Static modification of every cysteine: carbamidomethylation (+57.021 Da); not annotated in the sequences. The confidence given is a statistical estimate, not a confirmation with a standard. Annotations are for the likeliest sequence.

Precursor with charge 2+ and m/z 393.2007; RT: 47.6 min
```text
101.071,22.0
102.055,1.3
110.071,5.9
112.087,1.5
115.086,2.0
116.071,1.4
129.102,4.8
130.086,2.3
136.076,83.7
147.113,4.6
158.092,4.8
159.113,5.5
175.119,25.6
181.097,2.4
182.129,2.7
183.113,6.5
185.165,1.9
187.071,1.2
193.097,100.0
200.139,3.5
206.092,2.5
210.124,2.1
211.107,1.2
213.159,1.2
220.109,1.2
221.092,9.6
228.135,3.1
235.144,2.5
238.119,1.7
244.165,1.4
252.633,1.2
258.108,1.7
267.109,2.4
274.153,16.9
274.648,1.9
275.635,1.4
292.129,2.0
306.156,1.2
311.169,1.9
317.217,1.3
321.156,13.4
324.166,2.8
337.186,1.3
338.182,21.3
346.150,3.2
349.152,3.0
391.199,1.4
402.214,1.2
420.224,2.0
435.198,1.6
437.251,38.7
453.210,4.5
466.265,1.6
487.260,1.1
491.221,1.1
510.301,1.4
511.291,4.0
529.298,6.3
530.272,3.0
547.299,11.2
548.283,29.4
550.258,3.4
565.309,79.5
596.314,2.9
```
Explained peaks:
y1 +R 175.119
y2 +Y 338.182
y3 +V 437.251
b3 +FSG 292.129
b4 +G 349.152
y1-NH3 158.092
y2-NH3 321.156
y3-NH3 420.224
imm(R-NH3) 112.087
imm(Y) 136.076
Proposed sequence: FSGGVYR (0.80); something else (0.20)

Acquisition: Species: Saccharomyces cerevisiae. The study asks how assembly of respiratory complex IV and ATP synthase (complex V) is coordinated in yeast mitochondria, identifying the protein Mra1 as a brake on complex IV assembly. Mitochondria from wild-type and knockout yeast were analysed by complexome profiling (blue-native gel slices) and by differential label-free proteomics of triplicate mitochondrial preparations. Sample conditions: material: mitochondria. The proteins were cleaved with trypsin. MS/MS acquired on Orbitrap Exploris 480.